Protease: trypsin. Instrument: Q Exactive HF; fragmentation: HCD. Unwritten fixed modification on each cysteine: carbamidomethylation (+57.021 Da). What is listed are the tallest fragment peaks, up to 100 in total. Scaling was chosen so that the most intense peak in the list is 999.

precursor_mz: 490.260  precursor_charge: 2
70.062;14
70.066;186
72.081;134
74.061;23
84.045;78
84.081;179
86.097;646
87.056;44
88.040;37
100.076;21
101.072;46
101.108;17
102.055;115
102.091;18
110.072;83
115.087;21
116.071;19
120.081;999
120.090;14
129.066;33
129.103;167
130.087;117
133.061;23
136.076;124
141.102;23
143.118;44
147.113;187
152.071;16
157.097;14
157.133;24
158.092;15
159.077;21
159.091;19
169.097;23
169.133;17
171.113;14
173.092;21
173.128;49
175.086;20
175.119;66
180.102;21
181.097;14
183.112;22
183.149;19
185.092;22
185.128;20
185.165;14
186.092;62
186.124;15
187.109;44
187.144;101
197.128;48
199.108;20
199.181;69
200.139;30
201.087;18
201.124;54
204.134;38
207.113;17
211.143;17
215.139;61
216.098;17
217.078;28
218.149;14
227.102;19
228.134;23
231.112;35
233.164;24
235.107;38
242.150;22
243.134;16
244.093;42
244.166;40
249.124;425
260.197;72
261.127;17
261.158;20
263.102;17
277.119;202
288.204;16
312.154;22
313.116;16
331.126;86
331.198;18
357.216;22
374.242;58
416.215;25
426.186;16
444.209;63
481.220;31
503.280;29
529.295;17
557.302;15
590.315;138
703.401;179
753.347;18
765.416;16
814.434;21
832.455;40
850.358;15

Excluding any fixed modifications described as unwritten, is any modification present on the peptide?
No modification to report.

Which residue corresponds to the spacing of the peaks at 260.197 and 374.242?
Taking the difference yields 114.045, in agreement with asparagine (N), residue mass 114.043.

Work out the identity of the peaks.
[(84.05, "immonium E-H2O"), (84.08, "immonium K-NH3"), (86.10, "immonium L/I"), (87.06, "immonium N"), (101.11, "immonium K"), (102.06, "immonium E"), (120.08, "immonium F"), (129.10, "y1-H2O"), (130.09, "y1-NH3"), (147.11, "y1"), (173.13, "internal IS-CO"), (183.11, "internal IS-H2O"), (200.14, "internal NL-CO"), (201.12, "internal IS"), (215.14, "internal EI-CO"), (216.10, "internal EN-CO"), (228.13, "internal NL"), (243.13, "internal EI"), (244.09, "internal EN"), (249.12, "a2"), (260.20, "y2"), (277.12, "b2"), (313.12, "internal SEN-H2O"), (331.13, "internal SEN"), (357.22, "y3-NH3"), (374.24, "y3"), (444.21, "internal ISEN"), (503.28, "y4"), (590.32, "y5"), (703.40, "y6"), (814.43, "y7-H2O")]

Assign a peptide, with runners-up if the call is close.
FEISENLK (0.99)

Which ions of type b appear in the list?
b2.

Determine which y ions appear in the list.
y1, y2, y3, y4, y5 and y6.

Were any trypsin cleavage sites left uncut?
The peptide contains none.